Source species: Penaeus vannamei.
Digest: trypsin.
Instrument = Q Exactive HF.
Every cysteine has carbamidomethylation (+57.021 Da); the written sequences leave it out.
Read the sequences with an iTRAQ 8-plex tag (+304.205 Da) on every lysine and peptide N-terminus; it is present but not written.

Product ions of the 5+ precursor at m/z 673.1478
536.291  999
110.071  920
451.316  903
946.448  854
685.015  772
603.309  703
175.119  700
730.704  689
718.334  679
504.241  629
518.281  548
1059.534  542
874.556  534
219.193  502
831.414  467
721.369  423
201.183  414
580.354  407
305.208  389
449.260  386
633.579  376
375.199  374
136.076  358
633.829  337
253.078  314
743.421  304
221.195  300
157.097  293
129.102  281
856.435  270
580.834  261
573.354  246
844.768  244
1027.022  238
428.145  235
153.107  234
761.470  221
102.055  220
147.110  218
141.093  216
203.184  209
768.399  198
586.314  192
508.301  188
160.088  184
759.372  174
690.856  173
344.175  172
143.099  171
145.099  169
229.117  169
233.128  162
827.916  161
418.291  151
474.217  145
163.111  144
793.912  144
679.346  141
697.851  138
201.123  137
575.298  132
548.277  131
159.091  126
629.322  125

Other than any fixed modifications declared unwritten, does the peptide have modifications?
No, none.

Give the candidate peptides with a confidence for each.
SGSPYGGDKEHTLDHLLDLDVEAER
Est. probability: 0.99

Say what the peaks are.
102.06 E immonium
110.07 H immonium
136.08 Y immonium
175.12 y1
201.12 int. LD-28
229.12 int. LD
375.20 y3
449.26 b2
504.24 y4
508.30 a3
518.28 b3-18
536.29 b3
575.30 b11^3
603.31 y5
685.02 b14^3
718.33 y6
730.70 b15^3
768.40 b16^3
793.91 b10^2
831.41 y7
946.45 y8
1027.02 b14^2
1059.53 y9

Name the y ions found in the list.
y1, y3, y4, y5, y6, y7, y8 and y9.